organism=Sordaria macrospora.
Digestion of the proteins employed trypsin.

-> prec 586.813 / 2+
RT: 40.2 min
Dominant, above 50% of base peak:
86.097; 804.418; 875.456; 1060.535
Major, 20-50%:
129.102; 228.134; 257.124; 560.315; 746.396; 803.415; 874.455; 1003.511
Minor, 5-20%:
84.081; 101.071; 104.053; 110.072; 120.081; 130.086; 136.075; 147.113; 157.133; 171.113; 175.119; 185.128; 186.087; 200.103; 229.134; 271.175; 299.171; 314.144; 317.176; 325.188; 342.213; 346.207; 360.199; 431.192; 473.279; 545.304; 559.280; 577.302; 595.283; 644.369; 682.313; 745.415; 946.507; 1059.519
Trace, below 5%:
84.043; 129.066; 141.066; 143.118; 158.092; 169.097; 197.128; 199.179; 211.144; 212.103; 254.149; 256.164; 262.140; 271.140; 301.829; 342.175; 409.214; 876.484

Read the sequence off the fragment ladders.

The precursor appears at m/z 586.813 with charge 2+; its neutral mass is 1171.611 Da.

y series | from C-terminus | start H2O + H+ (19.018):
y1 175.119: +156.101 = R
y3 360.199: +185.080 = perhaps A + N, or G + Q (order unknown)
y4 473.279: +113.080 = L/I
y5 560.315: +87.036 = S
y6 746.396: +186.081 = W
y7 803.415: +57.019 = G
y8 874.455: +71.040 = A
Subtract the last y ion from the whole peptide (MH+): 298.16 = an unread stretch

With a proton (1.007) as the starting point, the b ladder from the N-terminus reads:
b2 171.113: +170.106 = perhaps A + V, or G + L/I (order unknown)
b3 228.134: +57.021 = G
b4 299.171: +71.037 = A

Putting the steps together: <170.106>GAAGWSL<185.080>R. This is not a full sequence. I and L are not distinguished.

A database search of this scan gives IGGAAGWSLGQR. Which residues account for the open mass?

170.106 Da is IG, whose residues add up to 170.106.
185.080 Da is GQ, whose residues add up to 185.080.
Total: 1171.610 Da calculated, 1171.611 Da from the precursor.

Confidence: 99%
Explained peaks: imm. L/I 86.10 | imm. Q 101.07 | a2 143.12 | y1-NH3 158.09 | b2 171.11 | y1 175.12 | internal GGA 186.09 | internal GAA 200.10 | b3 228.13 | internal GGAA 257.12 | a4 271.18 | b4 299.17 | y3 360.20 | y4 473.28 | y5 560.32 | y6 746.40 | y7 803.42 | y8 874.46
Apparently also in the isolation window: IAAAQAAMSAQTVAQAGAK, 3+, precursor 586.98. Ions: y1 147.11 | b2 185.13 | b3 256.16 | y4 346.21 | y6 545.30 | y7 644.37 | y8 745.42